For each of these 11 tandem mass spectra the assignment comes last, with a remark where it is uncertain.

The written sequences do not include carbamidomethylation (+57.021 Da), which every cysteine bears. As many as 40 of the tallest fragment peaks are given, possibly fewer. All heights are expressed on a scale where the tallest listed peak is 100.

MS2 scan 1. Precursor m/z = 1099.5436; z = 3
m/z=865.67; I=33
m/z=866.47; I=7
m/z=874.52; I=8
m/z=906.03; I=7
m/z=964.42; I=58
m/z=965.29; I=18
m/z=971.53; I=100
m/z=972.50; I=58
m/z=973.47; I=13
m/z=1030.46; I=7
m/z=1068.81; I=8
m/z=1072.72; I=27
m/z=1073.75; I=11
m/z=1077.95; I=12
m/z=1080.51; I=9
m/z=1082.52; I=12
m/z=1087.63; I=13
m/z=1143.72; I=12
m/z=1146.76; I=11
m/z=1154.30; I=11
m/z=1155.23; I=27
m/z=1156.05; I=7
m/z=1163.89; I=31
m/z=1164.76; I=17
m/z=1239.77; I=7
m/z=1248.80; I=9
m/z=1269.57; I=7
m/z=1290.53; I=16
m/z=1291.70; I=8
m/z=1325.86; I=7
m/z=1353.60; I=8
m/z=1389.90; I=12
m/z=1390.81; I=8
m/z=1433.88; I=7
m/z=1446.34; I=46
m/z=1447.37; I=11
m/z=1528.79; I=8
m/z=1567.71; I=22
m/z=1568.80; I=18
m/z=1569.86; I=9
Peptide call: HISPLNSIDDFNDVGPSVVM[Oxidation]ATPGGLQSGLSR (prob. 0.90)
Formula: C141H226N40O49S
Cleavages seen: 10 of 31
Residues the ladder does not order: H1-F11, D13-V14, G15-V19, Q27-R32
Annotation:
865.67	y18++
874.52	y9
906.03	y19-H2O++
971.53	y10
1068.81	b20-H2O++
1072.72	y11
1073.75	y11 M+1
1077.95	b20++
1143.72	y12
1163.89	b22++
1239.77	b11
1269.57	b25++
1290.53	y13
1291.70	y13 M+1
1325.86	b26++
1353.60	b12
1389.90	y14 or b27++
1567.71	b14
1568.80	b14 M+1

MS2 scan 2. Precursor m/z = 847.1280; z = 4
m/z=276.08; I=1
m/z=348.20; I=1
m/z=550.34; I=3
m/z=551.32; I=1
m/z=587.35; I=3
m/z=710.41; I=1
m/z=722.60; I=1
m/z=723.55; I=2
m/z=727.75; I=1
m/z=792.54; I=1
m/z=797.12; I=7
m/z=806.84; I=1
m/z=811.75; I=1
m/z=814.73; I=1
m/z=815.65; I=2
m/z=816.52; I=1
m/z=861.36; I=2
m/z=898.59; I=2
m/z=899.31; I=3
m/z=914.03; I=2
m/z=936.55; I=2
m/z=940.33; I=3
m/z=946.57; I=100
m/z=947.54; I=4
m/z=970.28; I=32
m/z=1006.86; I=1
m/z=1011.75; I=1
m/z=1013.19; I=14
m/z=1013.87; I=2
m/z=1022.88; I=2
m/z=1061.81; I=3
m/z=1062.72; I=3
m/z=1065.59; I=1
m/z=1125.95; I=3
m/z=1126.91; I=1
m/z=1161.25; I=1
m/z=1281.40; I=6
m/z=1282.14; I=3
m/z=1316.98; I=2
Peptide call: SDFEAPSSTMTIGHGGGYYPRDEDLDVPDTR (prob. 0.90)
Formula: C144H213N39O54S
Cleavages seen: 3 of 30
Residues the ladder does not order: S1-F3, E4-A5, P6-D26, V27-R31
Annotation:
550.34	b5
551.32	b5 M+1
587.35	y5
946.57	y26+++
1013.19	y28+++

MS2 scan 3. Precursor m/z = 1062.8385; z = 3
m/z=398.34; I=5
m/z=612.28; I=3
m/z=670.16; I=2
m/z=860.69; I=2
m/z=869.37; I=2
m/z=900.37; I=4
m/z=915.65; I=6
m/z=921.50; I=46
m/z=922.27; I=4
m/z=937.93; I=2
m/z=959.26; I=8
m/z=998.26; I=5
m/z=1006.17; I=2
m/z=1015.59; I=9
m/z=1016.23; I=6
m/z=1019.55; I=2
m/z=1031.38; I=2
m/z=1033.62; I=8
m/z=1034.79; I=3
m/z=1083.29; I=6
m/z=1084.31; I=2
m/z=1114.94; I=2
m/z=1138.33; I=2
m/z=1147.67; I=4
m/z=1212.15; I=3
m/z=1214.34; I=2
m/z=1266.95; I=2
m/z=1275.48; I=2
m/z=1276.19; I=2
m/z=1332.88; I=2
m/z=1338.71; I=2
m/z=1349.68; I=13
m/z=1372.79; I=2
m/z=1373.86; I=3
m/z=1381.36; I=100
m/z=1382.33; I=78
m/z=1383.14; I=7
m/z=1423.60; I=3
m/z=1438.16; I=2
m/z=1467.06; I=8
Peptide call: AALGLPDQQQVAEEGIIDDEPM[Oxidation]REGFEGR (prob. 0.90)
Formula: C134H212N38O50S
Cleavages seen: 8 of 28
Residues the ladder does not order: L3-G4, D7-Q10, V11-A12, E13-D18, E20-R29
Annotation:
398.34	a5
612.28	y10++
921.50	y24+++
959.26	y25+++
998.26	y17++
1015.59	y27+++
1083.29	y19++
1332.88	y23++
1338.71	y11
1381.36	y24++

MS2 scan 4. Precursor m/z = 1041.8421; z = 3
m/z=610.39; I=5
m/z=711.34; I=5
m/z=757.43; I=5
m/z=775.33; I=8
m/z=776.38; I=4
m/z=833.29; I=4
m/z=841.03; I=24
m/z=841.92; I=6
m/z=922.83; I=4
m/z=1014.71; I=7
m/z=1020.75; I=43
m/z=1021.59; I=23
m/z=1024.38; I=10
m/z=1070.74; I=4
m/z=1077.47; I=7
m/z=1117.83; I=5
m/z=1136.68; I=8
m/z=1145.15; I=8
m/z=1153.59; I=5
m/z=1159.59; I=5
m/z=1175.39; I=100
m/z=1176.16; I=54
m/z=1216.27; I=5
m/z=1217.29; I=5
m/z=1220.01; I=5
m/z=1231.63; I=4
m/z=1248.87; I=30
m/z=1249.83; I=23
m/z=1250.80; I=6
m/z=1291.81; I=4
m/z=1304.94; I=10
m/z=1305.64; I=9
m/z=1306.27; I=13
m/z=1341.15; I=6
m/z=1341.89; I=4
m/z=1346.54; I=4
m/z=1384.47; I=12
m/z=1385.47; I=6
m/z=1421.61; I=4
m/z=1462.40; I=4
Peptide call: EGAVSALM[Oxidation]PVLPYVPVAPDAGDRFDYDSR (prob. 0.90)
Formula: C139H211N35O45S
Cleavages seen: 6 of 28
Residues the ladder does not order: E1-V4, S5-A6, P9-L11, P12-V14, P15-R29
Annotation:
610.39	b7-H2O
757.43	b8-H2O
775.33	b8
776.38	b8 M+1
841.03	y15++
1020.75	y18++
1175.39	y21++
1248.87	y22++
1304.94	y23++
1384.47	y25++

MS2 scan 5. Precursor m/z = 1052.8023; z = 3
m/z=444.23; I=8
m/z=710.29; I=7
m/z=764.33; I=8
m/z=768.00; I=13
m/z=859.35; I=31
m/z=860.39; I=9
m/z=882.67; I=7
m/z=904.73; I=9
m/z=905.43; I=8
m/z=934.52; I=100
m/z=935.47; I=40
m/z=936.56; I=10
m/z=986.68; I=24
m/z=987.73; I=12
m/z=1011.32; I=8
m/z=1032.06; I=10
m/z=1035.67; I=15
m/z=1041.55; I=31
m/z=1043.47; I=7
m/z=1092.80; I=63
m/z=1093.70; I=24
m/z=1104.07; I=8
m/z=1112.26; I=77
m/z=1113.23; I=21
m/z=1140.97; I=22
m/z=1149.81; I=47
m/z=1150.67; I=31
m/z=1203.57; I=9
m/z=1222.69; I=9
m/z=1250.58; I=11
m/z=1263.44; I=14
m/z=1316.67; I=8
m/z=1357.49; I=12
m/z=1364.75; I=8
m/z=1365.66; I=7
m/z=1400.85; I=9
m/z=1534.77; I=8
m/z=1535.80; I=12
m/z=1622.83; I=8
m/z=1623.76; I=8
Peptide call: [Gln->pyro-Glu]-QSSASSTNINPDYHHPSGPFDPNVDSFGAK (prob. 0.90)
Formula: C137H194N38O49
Cleavages seen: 9 of 29
Residues the ladder does not order: Q1-A4, S6-T7, N8-I9, P11-D12, P16-D21, P22-K30
Annotation:
444.23	b5
710.29	y14-H2O++
768.00	y15++
859.35	b9
904.73	y17++
934.52	y9
935.47	y9 M+1
986.68	y18++
1092.80	y20++
1112.26	b21++
1140.97	y21-NH3++ or y21-H2O++
1149.81	y21++
1263.44	y23++
1357.49	y25++
1400.85	y26++
1534.77	y15
1622.83	b15
1623.76	b15 M+1

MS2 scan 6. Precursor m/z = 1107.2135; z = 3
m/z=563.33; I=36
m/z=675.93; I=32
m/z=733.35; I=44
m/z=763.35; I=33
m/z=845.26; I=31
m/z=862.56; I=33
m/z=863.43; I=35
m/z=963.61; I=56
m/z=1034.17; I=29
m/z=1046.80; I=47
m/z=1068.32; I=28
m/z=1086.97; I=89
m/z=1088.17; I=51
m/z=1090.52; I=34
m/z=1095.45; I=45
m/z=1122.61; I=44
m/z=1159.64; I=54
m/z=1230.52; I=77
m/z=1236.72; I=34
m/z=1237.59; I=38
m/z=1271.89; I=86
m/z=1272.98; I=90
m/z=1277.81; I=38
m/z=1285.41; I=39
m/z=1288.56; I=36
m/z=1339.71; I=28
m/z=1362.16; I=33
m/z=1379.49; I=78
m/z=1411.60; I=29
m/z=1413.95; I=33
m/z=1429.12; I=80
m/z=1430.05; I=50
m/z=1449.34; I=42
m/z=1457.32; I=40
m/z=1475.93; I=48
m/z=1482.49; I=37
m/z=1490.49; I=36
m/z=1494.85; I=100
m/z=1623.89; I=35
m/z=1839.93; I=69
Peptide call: LTVGPPEENSDITAVVSESSANFIEGLVMDAK (prob. 0.60)
Annotation:
563.33	y5
733.35	y7
862.56	y8
963.61	b19++
1122.61	y10
1236.72	y11
1285.41	b25-H2O++
1379.49	b27++
1429.12	b28++

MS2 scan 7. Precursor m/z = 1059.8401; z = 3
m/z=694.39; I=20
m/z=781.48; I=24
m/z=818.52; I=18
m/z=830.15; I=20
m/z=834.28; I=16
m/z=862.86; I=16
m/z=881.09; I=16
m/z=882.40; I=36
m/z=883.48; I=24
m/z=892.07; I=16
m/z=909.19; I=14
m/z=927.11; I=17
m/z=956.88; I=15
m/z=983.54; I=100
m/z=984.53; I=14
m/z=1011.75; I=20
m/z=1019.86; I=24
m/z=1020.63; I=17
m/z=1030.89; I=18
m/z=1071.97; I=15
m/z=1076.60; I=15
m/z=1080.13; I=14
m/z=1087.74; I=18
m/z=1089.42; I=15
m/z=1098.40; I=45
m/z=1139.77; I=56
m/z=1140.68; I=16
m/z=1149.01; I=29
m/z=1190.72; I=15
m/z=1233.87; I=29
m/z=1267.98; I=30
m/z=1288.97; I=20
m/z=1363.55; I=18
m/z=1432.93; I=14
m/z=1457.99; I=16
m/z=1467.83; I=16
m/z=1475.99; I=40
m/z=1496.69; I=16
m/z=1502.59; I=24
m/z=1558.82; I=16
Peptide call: NLSESLSDEELNKVFGEFGVTTSCVIM[Oxidation]R (prob. 0.90)
Formula: C135H217N35O49S2
Cleavages seen: 8 of 27
Residues the ladder does not order: N1-L2, S3-L6, S7-V14, F15-V20, C24-M27
Annotation:
694.39	y5
781.48	y6
882.40	y7
883.48	y7 M+1
983.54	y8
984.53	y8 M+1
1098.40	b20++
1139.77	y10 or b21-H2O++
1149.01	b21++
1233.87	b23-H2O++
1267.98	y22++
1475.99	y26++
1502.59	b27++
1558.82	b14

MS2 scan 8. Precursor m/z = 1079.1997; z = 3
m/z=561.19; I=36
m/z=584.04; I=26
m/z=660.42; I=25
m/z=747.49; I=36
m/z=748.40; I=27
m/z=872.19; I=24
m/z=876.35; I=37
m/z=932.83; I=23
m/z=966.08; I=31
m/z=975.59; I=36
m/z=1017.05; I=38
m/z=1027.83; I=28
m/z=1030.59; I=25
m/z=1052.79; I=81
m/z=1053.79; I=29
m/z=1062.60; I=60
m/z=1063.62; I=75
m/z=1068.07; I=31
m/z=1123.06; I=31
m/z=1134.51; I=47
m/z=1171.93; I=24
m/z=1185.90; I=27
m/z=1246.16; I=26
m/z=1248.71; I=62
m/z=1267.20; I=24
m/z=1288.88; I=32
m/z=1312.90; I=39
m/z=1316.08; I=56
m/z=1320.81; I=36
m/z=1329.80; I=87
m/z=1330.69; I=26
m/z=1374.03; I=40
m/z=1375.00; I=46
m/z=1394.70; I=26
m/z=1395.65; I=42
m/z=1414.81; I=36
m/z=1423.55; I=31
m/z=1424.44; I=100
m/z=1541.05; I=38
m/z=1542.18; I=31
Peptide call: IVGGQESGEILTEQVSDVFNASVESVAVDEK (prob. 0.90)
Formula: C138H223N35O54
Cleavages seen: 11 of 30
Residues the ladder does not order: I1-V15, S16-D17, F19-A21, D29-K31
Annotation:
561.19	y5
660.42	y6
747.49	y7
872.19	b17++
876.35	y8
975.59	y9
1062.60	y10
1171.93	b23-H2O++
1288.88	b25++
1374.03	b27++
1394.70	y13
1423.55	b28++
1541.05	b15
1542.18	b15 M+1

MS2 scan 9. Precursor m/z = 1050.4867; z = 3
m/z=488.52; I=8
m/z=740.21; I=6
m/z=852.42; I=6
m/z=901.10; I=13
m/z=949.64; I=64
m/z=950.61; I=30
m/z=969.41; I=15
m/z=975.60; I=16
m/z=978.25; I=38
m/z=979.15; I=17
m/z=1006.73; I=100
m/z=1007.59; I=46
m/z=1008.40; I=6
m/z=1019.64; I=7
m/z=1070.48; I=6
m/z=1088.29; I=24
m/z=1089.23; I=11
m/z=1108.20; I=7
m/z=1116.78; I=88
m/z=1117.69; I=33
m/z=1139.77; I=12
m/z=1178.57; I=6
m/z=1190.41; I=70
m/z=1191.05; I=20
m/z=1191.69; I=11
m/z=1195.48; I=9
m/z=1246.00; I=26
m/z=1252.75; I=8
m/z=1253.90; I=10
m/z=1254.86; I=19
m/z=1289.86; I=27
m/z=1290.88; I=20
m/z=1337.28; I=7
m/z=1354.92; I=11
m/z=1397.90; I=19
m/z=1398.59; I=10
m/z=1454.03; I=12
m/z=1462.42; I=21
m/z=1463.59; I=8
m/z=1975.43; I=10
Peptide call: ILESEAQFGYGGPPPEEEEDYGGVRPGGGR (prob. 0.90)
Formula: C137H201N37O49
Cleavages seen: 11 of 29
Residues the ladder does not order: S4-E5, G9-Y10, P15-R30
Annotation:
852.42	y16++
901.10	y17++
949.64	y18++
975.60	y10 or b9
978.25	y19++
1006.73	y20++
1088.29	y21++ or b20++
1116.78	y22++
1178.57	b11-NH3
1190.41	y23++
1195.48	b11
1252.75	b12
1253.90	y24++
1289.86	y25++
1397.90	y27++
1462.42	y28++

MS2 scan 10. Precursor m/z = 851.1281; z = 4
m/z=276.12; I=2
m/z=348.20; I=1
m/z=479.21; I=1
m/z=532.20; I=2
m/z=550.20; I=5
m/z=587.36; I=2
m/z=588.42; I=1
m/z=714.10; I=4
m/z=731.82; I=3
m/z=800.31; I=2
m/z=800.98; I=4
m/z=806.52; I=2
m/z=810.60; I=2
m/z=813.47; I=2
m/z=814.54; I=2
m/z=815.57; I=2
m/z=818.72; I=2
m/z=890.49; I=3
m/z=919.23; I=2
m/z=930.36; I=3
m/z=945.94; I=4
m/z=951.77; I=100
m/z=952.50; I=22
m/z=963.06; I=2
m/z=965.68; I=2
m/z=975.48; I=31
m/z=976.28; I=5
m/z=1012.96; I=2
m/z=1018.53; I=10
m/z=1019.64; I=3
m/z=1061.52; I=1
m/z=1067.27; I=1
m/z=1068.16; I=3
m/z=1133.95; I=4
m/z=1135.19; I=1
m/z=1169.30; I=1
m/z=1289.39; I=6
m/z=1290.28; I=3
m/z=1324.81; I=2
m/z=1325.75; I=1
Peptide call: SDFEAPSSTM[Oxidation]TIGHGGGYYPRDEDLDVPDTR (prob. 0.85)
Formula: C144H213N39O55S
Cleavages seen: 6 of 30
Residues the ladder does not order: S1-F3, P6-H14, G15-E23, D24-D29, T30-R31
Annotation:
276.12	y2
532.20	b5-H2O
550.20	b5
930.36	y8
951.77	y26+++
963.06	y17++
975.48	y27+++
1018.53	y28+++

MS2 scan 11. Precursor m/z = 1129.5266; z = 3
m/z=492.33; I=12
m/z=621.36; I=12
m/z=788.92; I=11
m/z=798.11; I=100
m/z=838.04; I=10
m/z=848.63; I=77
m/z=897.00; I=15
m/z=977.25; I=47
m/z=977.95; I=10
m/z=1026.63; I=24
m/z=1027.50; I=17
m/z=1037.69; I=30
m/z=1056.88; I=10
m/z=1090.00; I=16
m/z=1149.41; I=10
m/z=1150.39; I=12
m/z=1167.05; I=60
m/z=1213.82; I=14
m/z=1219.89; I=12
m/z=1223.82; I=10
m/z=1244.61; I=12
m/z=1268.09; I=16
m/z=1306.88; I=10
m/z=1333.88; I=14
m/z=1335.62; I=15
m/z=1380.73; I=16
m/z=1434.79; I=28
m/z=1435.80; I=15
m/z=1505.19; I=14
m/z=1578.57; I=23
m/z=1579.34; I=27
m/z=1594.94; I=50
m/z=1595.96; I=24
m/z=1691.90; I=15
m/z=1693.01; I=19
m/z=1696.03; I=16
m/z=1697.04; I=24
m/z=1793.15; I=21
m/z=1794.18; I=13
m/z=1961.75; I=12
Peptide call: ADDSGFQSNNLWVGSLTPETTESDLTELFGR (prob. 0.90)
Formula: C146H220N38O55
Cleavages seen: 9 of 30
Residues the ladder does not order: A1-Q7, S8-W12, G14-L16, P18-E22, S23-T26, L28-F29, G30-R31
Annotation:
492.33	y4
621.36	y5
798.11	y14++
848.63	y15++
897.00	b17++
977.25	y18++
1026.63	y19++
1037.69	y9
1333.88	y24++
1335.62	b12
1434.79	b13
1435.80	b13 M+1
1578.57	b29++
1594.94	y14
1595.96	y14 M+1
1691.90	b16
1693.01	b16 M+1
1696.03	y15
1793.15	b17
1794.18	b17 M+1

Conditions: The sample material stems from Arabidopsis thaliana. Digestion protease: trypsin. Mass spectrometer used: LTQ Orbitrap Velos. Fragment tolerance: 0.5 m/z.